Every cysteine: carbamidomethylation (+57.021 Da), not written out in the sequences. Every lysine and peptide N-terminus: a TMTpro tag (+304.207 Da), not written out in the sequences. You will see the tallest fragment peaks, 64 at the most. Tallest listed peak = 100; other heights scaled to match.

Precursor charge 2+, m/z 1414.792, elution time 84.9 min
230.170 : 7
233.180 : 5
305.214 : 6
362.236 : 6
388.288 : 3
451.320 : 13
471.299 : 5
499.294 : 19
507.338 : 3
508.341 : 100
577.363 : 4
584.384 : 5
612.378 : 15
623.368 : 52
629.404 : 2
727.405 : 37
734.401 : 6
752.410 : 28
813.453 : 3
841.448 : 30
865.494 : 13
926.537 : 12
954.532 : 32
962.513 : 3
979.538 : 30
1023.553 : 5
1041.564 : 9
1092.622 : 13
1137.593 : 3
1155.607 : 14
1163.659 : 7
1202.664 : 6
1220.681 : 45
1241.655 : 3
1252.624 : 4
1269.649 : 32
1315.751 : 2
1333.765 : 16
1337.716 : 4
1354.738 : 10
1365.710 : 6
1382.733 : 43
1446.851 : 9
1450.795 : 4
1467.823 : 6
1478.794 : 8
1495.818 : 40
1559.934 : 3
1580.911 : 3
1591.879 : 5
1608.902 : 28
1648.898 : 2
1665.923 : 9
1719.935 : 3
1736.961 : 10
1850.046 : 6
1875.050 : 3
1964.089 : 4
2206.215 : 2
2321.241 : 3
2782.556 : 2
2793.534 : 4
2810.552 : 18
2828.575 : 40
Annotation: 451.320: y1 +K, 508.341: y2 +G, 623.368: y3 +N(deam), 752.410: y4 +E, 865.494: y5 +I, 979.538: y6 +N, 1092.622: y7 +I, 1163.659: y8 +A, 1220.681: y9 +G, 1333.765: y10 +I, 1446.851: y11 +L, 1559.934: y12 +L, 1875.050: y15 +SNN, 362.236: b1 +G, 499.294: b2 +H, 612.378: b3 +L, 727.405: b4 +D, 841.448: b5 +N, 954.532: b6 +I, 1041.564: b7 +S, 1155.607: b8 +N, 1269.649: b9 +N, 1382.733: b10 +L, 1495.818: b11 +L, 1608.902: b12 +I, 1665.923: b13 +G, 1736.961: b14 +A, 1850.046: b15 +I, 1964.089: b16 +N, 2206.215: b18 +IE, 2321.241: b19 +N(deam), 734.401: y4-H2O, 962.513: y6-NH3, 1202.664: y9-H2O, 1315.751: y10-H2O, 1023.553: b7-H2O, 1137.593: b8-H2O, 1252.624: b9-NH3, 1365.710: b10-NH3, 1478.794: b11-NH3, 1591.879: b12-NH3, 1648.898: b13-NH3, 1719.935: b14-NH3, 471.299: a2, 584.384: a3, 813.453: a5, 926.537: a6, 1241.655: a9, 1354.738: a10, 1467.823: a11, 1580.911: a12, 2828.575: p, 305.214: tag ion
Best candidate: GHLDNISNNLLIGAINIEN(deam)GK (0.99)
Modifications: deamidation on N19
Molecular formula: C111[13C]14H208N30[15N]4O39
Bond coverage: 20 of 20
Protein match: Aconitate hydratase, mitochondrial (Aco2, Q9ER34)
Location: 608-628
Species: Rattus norvegicus
Order not fixed by the main ion series: none

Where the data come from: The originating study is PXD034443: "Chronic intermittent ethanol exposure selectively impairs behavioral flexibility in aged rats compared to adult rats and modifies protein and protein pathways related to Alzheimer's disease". The biological source of the sample is Rattus norvegicus. Conditions of this sample: material: hippocampus; time: aged (70 weeks old at start); tmt mix: ethanol gavage and water gavage rats; fraction: 6. The digesting enzyme was trypsin. Acquisition was done on Q Exactive HF.